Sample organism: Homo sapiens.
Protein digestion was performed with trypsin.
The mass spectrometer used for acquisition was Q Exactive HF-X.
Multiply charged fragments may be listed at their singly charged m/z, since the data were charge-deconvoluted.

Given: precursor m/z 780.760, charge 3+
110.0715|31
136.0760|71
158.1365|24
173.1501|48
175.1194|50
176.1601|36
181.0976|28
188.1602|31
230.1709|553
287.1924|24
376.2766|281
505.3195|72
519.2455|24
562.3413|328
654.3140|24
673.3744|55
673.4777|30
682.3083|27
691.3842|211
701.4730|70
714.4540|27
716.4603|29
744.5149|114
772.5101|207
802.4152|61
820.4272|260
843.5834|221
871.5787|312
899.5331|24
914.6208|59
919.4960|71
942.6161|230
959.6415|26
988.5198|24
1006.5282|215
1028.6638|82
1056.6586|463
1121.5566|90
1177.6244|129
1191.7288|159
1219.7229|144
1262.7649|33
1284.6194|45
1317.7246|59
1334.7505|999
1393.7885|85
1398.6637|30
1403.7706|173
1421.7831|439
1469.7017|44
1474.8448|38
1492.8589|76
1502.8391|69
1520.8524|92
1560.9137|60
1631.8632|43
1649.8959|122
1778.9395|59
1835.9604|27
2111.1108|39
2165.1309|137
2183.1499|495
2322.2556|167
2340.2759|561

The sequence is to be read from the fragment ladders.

Taking the precursor at m/z 780.760 with its charge of 3+, we get a neutral mass of 2339.258 Da.

y ladder, starting at 19.018 for water plus a proton, read from the C-terminus:
y1 376.2766: +357.2588 = K(+229.16)
y2 505.3195: +129.0429 = E
y3 562.3413: +57.0218 = G
y4 691.3842: +129.0429 = E
y5 820.4272: +129.0430 = E
y6 919.4960: +99.0688 = V
y7 1006.5282: +87.0322 = S
y8 1121.5566: +115.0284 = D
y9 1284.6194: +163.0628 = Y
y10 1398.6637: +114.0443 = N
y11 1469.7017: +71.0380 = A
Step from the last y ion to MH+: 870.56 = a stretch that the mass alone does not identify

The b ions, taken from the N-terminus, build up from a proton (1.007):
b1 287.1924: +286.1851 = G with the terminal +229.16
b3 701.4730: +414.2806 = a gap, perhaps G + K(+229.16)
b4 772.5101: +71.0371 = A
b5 871.5787: +99.0686 = V
b6 942.6161: +71.0374 = A
b7 1056.6586: +114.0425 = N
b8 1219.7229: +163.0643 = Y
b9 1334.7505: +115.0276 = D
b10 1421.7831: +87.0326 = S
b11 1520.8524: +99.0693 = V
b12 1649.8959: +129.0435 = E
b13 1778.9395: +129.0436 = E
b14 1835.9604: +57.0209 = G
The last b ion falls 486.29 short of MH+ minus water, which corresponds to a gap, perhaps E + K(+229.16)

Together the steps give (tmt)-G{414.2806}AVANYDSVEEGEK(tmt), with each open stretch written as its mass.

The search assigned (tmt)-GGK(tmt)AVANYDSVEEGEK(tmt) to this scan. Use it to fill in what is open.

414.2806 Da is GK(tmt), whose residues add up to 414.279.
Total: 2339.258 Da calculated, 2339.258 Da from the precursor.

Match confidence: 0.99
Identified fragments: imm. Y = 136.0760 | cleaved tag = 230.1709 | b1 = 287.1924 | y1 = 376.2766 | y2 = 505.3195 | y3 = 562.3413 | y4-H2O = 673.3744 | a3 = 673.4777 | y4 = 691.3842 | b3 = 701.4730 | a4 = 744.5149 | b4 = 772.5101 | y5-H2O = 802.4152 | y5 = 820.4272 | a5 = 843.5834 | b5 = 871.5787 | a6 = 914.6208 | y6 = 919.4960 | b6 = 942.6161 | y7-H2O = 988.5198 | y7 = 1006.5282 | a7 = 1028.6638 | b7 = 1056.6586 | y8 = 1121.5566 | a8 = 1191.7288 | b8 = 1219.7229 | y9 = 1284.6194 | b9-NH3 = 1317.7246 | b9 = 1334.7505 | a10 = 1393.7885 | y10 = 1398.6637 | b10-H2O = 1403.7706 | b10 = 1421.7831 | y11 = 1469.7017 | a11 = 1492.8589 | b11-H2O = 1502.8391 | b11 = 1520.8524 | b12 = 1649.8959 | b13 = 1778.9395 | b14 = 1835.9604 | precursor = 2340.2759